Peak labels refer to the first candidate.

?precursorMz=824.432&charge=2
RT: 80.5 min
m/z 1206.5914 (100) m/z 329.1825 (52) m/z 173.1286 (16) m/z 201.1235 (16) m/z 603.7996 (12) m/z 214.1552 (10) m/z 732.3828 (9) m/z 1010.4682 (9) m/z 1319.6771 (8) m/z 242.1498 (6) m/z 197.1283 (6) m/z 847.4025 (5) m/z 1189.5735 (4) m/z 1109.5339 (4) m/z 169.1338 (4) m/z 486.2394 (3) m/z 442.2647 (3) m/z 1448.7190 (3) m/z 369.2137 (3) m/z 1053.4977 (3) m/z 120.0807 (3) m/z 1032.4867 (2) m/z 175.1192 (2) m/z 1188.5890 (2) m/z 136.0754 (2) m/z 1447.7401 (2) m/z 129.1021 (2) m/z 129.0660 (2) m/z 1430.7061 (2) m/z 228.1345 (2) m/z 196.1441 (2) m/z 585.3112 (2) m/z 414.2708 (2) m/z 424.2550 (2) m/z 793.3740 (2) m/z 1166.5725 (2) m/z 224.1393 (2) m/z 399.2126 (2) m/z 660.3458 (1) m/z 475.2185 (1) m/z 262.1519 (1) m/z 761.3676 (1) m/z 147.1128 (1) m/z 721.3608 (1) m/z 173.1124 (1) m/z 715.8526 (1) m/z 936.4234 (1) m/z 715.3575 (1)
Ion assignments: 175.1192 (y1), 262.1519 (y2), 399.2126 (y3), 486.2394 (y4), 585.3112 (y5), 732.3828 (y6), 847.4025 (y7), 1010.4682 (y8), 1109.5339 (y9), 1206.5914 (y10), 603.7996 (y10^2), 1319.6771 (y11), 660.3458 (y11^2), 1447.7401 (y12), 201.1235 (b2), 329.1825 (b3), 442.2647 (b4), 715.3575 (y6-NH3), 1188.5890 (y10-H2O), 1189.5735 (y10-NH3), 1430.7061 (y12-NH3), 715.8526 (y12-NH3^2), 424.2550 (b4-H2O), 173.1286 (a2), 414.2708 (a4), 169.1338 (internal PV-CO), 197.1283 (internal PV), 214.1552 (internal QI-CO), 228.1345 (internal VQ), 242.1498 (internal QI), 475.2185 (internal PVYD), 721.3608 (internal PVYDFV), 120.0807 (imm(F)), 136.0754 (imm(Y))
Proposed peptide: TVQIPVYDFVSHSR
Probability: 99%
Mods: none
Elemental formula: C75H114N20O22
Intensity explained: 92%
Bonds covered: 12 of 13
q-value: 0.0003
Residues the ladder does not order: T1-V2

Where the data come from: The sample was taken from Homo sapiens. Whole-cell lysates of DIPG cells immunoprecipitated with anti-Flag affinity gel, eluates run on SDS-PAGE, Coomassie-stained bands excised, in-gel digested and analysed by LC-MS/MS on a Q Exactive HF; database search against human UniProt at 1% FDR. Recorded for this sample: material: anti-Flag immunoprecipitate from whole-cell lysate; extract: Flag affinity pull-down, SDS-PAGE gel bands. Digest: trypsin. Instrument and fragmentation method: Q Exactive HF, HCD.